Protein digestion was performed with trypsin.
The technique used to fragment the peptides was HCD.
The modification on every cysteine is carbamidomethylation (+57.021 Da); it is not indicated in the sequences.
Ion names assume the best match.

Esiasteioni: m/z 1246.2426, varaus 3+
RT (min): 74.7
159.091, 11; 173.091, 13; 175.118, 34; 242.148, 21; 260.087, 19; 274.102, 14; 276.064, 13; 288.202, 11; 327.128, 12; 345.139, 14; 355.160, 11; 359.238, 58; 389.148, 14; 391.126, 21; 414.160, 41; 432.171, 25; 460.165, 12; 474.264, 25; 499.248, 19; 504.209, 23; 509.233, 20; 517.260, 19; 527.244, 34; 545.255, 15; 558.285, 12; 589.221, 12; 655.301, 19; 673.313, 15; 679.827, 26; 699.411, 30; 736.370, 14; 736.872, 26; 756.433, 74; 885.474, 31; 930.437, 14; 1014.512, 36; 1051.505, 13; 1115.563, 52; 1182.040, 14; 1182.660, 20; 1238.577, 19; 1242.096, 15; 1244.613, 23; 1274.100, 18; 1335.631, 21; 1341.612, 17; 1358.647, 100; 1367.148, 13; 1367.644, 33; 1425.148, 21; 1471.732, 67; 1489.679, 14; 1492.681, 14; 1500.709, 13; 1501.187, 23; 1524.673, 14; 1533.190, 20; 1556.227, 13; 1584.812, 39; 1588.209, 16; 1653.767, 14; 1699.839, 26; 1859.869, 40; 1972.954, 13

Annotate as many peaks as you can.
[(159.09, "imm(W)"), (173.09, "b2"), (175.12, "y1"), (242.15, "int(LQ)"), (260.09, "int(DGS)"), (274.10, "int(TDG)"), (276.06, "int(CD)"), (288.20, "y2"), (327.13, "b4-H2O"), (345.14, "b4"), (359.24, "y3"), (389.15, "int(ICD)"), (391.13, "int(NM(ox)E)"), (414.16, "b5-H2O"), (432.17, "b5"), (460.17, "int(QSED)"), (474.26, "y4"), (499.25, "y9-NH3++"), (504.21, "int(LNM(ox)E)"), (517.26, "a6"), (527.24, "b6-H2O"), (545.26, "b6"), (558.29, "y10++"), (655.30, "b7-H2O"), (673.31, "b7"), (679.83, "y12++"), (699.41, "y6"), (736.37, "y13++"), (756.43, "y7"), (885.47, "y8"), (930.44, "y16++"), (1014.51, "y9"), (1051.51, "y18++"), (1115.56, "y10"), (1182.04, "y20++"), (1238.58, "y21++"), (1242.10, "y22-CH4SO++"), (1244.61, "y11"), (1274.10, "y22++"), (1341.61, "y12-NH3"), (1358.65, "y12"), (1367.15, "y23++"), (1367.64, "y23++ iso1"), (1471.73, "y13"), (1584.81, "y14"), (1588.21, "y27-NH3++"), (1699.84, "y15"), (1859.87, "y16"), (1972.95, "y17")]

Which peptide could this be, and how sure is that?
ATDGSLQSEDWALNM(ox)EICDIINETEEGPKDALR (confident, 99%)